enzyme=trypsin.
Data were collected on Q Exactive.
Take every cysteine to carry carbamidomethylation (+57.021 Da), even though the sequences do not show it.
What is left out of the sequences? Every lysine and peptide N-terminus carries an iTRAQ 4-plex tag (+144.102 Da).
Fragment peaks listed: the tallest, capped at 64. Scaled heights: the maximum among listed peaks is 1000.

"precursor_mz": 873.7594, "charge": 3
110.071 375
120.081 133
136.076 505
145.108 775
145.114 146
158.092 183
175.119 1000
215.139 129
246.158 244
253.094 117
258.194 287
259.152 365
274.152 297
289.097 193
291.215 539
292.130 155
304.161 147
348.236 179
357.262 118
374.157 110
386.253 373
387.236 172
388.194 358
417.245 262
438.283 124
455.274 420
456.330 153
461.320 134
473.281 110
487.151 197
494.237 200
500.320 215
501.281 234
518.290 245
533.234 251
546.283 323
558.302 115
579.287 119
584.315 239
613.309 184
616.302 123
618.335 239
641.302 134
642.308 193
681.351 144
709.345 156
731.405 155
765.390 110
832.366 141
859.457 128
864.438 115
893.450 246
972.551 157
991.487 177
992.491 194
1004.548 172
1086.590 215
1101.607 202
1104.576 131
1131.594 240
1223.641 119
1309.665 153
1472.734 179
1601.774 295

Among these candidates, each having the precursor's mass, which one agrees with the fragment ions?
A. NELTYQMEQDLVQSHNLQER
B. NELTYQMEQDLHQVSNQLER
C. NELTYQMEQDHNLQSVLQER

C fits best. The number of matched b and y ions is 8 for A, 9 for B and 12 for C.

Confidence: 98%
Fragment assignments: 110.071 immonium H, 136.076 immonium Y, 145.108 tag ion, 158.092 y(1)-NH3, 175.119 y(1), 259.152 b(1), 304.161 y(2), 388.194 b(2), 473.281 a(3), 501.281 b(3), 584.315 b(4)-H2O, 731.405 y(6), 765.390 b(5), 859.457 y(7), 893.450 b(6), 972.551 y(8), 1086.590 y(9), 1223.641 y(10)